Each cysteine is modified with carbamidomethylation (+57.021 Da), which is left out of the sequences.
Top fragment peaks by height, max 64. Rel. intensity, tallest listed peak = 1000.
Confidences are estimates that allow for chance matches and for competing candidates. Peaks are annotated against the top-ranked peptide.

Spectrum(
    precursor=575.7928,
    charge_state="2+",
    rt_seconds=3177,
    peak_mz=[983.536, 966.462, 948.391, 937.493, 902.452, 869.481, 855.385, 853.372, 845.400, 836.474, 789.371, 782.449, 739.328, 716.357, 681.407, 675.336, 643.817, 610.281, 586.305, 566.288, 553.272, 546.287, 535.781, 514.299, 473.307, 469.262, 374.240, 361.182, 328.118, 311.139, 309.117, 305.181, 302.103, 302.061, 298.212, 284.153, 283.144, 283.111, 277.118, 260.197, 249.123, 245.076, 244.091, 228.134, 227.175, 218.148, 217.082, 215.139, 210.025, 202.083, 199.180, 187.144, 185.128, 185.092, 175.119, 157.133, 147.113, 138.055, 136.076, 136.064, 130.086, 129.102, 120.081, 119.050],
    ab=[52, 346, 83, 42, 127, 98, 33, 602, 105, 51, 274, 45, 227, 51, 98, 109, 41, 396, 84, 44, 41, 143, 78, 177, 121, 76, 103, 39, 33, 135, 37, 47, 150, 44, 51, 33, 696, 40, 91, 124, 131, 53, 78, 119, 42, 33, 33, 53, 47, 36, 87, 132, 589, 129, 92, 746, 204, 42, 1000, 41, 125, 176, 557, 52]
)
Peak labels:
m/z 129.102: y1-H2O
m/z 130.086: y1-NH3
m/z 147.113: y1
m/z 157.133: a2
m/z 185.128: b2
m/z 218.148: y2
m/z 298.212: b3
m/z 305.181: y3
m/z 546.287: y6-CH4SO
m/z 610.281: y6
m/z 739.328: y7
m/z 789.371: y8-CH4SO
m/z 853.372: y8
m/z 902.452: y9-CH4SO
m/z 966.462: y9
Call: ALLNEGM(ox)TSAK
How sure: very high
Alternatives: none
PTMs: oxidation on M7 | Explained intensity: 42% | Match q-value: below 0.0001 | Protein: ATP-dependent zinc metalloprotease FtsH (ftsH, A0A3S6QMJ7) | Protein positions: 584-594 | Order taken from the database: A1-L2, G6-T8
Likely also present: YFEDTSNSTAHVNLK, 3+, precursor 575.94. Ions: y2 260.197, b2 311.139, y3 374.240, y4 473.307, y6 681.407, y7 782.449, y8 869.481

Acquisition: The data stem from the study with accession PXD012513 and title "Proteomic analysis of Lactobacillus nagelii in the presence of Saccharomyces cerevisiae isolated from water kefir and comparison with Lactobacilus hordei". Cultures TCA-precipitated, acetone washed, urea lysis with glass-bead disruption, DTT reduction, chloroacetamide alkylation, trypsin digestion, C18 desalting; nanoLC C18 120 min gradient on Q Exactive HF, data-dependent HCD, label-free. Experimental condition: organism: Liquorilactobacillus hordei; strain: TMW 1.1822; material: whole culture cells; treatment: none (single culture); time: 10 hour; medium: water kefir medium. Digestion: trypsin. MS/MS on Q Exactive HF, fragmentation by HCD.